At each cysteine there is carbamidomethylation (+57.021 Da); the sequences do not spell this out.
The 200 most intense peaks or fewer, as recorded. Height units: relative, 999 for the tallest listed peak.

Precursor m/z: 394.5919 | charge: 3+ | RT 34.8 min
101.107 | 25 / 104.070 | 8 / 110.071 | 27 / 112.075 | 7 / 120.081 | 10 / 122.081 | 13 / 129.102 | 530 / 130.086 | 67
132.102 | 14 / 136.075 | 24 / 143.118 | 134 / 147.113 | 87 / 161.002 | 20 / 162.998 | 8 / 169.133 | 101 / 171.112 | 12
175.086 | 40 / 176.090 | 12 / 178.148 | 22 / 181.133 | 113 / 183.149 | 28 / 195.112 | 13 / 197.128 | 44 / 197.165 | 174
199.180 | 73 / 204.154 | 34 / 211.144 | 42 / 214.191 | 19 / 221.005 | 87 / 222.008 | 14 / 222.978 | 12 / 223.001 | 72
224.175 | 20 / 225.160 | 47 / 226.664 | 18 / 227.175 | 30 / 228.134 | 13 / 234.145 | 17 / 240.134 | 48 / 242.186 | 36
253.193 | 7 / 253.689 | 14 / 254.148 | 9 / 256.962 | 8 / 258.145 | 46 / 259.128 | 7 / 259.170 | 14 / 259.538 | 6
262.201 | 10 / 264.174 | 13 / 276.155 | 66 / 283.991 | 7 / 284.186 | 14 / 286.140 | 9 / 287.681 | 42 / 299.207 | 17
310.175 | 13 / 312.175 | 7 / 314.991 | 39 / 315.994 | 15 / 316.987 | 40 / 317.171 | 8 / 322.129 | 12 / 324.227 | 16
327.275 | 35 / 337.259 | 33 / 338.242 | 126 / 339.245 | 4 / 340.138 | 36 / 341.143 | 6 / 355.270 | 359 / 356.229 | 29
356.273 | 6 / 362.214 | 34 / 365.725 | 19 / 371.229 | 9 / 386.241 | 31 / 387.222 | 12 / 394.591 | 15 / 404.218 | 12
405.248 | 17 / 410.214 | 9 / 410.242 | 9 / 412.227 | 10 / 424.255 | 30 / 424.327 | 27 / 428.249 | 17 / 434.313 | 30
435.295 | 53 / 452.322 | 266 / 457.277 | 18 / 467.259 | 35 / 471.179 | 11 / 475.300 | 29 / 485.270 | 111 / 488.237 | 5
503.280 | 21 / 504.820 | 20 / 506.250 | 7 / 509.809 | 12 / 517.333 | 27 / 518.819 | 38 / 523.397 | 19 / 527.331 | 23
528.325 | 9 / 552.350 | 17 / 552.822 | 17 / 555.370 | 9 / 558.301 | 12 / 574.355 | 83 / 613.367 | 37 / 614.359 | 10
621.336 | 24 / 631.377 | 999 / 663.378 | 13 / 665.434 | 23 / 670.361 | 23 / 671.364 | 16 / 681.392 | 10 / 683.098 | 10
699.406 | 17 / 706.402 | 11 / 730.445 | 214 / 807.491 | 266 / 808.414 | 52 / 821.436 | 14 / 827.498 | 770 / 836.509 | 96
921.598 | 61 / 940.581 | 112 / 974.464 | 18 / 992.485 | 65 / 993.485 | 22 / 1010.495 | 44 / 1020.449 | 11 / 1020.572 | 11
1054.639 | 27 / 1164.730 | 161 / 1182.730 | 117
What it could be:
1. KILPVGGIKEK (prob. 99%)
Chemical formula: C55H100N14O14
Monoisotopic mass: 1180.7543 Da
Error: -0.4 ppm
Share of listed intensity explained: 66%
Cleavages seen: 9 of 10
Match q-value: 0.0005
Protein: Lon protease homolog, mitochondrial (LONP1, P36776)
Taxon: Homo sapiens
Stretches of unproven order: I8-K9
Fragment ions:
y1	147.11
y2	276.16
y4	517.33
y4++	259.17
y5	574.36
y5++	287.68
y6	631.38
y7	730.45
y7++	365.73
y8	827.50
y9	940.58
y10++	527.33
b2	242.19
b3	355.27
b4	452.32
b4++	226.66
b7	665.43
y1-H2O	129.10
y1-NH3	130.09
y2-H2O	258.15
y2-NH3	259.13
y3-H2O	386.24
y3-NH3	387.22
y6-H2O	613.37
y8-H2O++	405.25
y10-NH3++	518.82
b2-H2O	224.18
b2-NH3	225.16
b3-H2O	337.26
b3-NH3	338.24
b3-H2O++	169.13
b4-H2O	434.31
b4-NH3	435.30
a1	101.11
a2	214.19
a3	327.28
a4	424.33
precursor+++	394.59
internal GI-CO	143.12
internal GI	171.11
internal LP-CO	183.15
internal PV	197.13
internal IL-CO	199.18
internal LP	211.14
internal IL	227.18
internal GGI	228.13
internal PVG	254.15
internal GIK	299.21
internal ILP	324.23
internal GGIK	356.23
internal IKE	371.23
internal PVGGI	424.26
internal GIKE	428.25
internal PVGGIK	552.35
b3-NH3 iso1	339.25
b3 iso1	356.27

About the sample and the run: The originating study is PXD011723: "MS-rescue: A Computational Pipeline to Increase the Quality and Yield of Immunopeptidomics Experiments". The sample under study is from Homo sapiens. Protease digestion: not performed. Which instrument? Orbitrap Fusion Lumos.